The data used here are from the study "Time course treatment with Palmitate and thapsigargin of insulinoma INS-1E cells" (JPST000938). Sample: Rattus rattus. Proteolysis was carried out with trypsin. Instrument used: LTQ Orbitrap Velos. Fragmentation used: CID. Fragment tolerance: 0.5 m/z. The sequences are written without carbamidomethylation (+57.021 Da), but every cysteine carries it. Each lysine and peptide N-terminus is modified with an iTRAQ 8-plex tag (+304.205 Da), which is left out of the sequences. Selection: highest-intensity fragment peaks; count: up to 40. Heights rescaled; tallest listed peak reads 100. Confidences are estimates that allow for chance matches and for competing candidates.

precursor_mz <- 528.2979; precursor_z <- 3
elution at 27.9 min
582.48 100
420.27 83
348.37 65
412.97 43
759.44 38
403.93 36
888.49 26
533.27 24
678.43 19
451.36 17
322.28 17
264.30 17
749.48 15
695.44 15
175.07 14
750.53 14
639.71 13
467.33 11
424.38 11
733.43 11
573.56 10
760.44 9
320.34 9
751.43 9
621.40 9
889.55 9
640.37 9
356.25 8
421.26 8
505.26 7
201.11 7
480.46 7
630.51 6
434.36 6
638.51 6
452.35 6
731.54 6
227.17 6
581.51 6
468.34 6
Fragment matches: y1 175.07, y4++ 264.30, y6++ 348.37, y7-H2O++ 403.93, y7++ 412.97, b1 420.27, b1 isotope 421.26, a2 505.26, b2 533.27, y10-H2O++ 573.56, y10++ 582.48, b3 630.51, y6-NH3 678.43, y6 695.44, a4 731.54, b4 759.44, b4 isotope 760.44, b5 888.49, b5 isotope 889.55
Call: DLPEEPAPVRR
ID confidence: almost certain, 99%
Other contenders: none
Modified residues: only the fixed ones
Elemental formula: C62[13C]7H115N20[15N]O21
Precursor error: -4.0 ppm
Intensity explained: 73%
Bonds covered: 7 of 10